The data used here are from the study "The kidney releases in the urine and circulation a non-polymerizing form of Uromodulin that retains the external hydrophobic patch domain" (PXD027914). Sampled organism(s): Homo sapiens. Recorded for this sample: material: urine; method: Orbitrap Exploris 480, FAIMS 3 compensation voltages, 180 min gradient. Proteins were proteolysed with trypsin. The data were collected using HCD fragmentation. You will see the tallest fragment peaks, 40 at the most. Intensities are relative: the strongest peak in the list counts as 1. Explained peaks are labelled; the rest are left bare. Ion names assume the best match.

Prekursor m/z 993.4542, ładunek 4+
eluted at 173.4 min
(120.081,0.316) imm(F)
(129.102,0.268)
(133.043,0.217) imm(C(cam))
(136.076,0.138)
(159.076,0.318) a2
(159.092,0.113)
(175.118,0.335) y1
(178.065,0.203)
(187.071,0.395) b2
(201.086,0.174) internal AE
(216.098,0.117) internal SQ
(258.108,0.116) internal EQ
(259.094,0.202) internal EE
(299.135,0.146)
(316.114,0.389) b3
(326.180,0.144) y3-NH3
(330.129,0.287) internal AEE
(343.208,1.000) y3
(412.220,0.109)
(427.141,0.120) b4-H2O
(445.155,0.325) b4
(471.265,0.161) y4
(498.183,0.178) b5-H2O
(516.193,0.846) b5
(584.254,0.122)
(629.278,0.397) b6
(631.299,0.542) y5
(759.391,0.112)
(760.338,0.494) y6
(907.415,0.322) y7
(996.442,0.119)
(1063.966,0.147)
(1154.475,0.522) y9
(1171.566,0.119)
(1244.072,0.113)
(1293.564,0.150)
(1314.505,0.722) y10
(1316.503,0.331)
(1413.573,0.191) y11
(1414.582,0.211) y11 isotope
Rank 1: DAEEAISQTIDTIVDMIKNNVEQVC(cam)C(cam)SFEC(cam)QPAR - highly likely, 90%
Modified residues: carbamidomethylation on C25, carbamidomethylation on C26 and carbamidomethylation on C30 | Chemical formula: C163H264N46O61S4 | Calculated monoisotopic mass: 3969.7853 Da | Precursor error: +0.6 ppm | Explained intensity: 81% | Cleavages seen: 14 of 33 | Species: Homo sapiens | Order not shown by the fragments: D1-A2, S7-Q23, C26-S27, P32-A33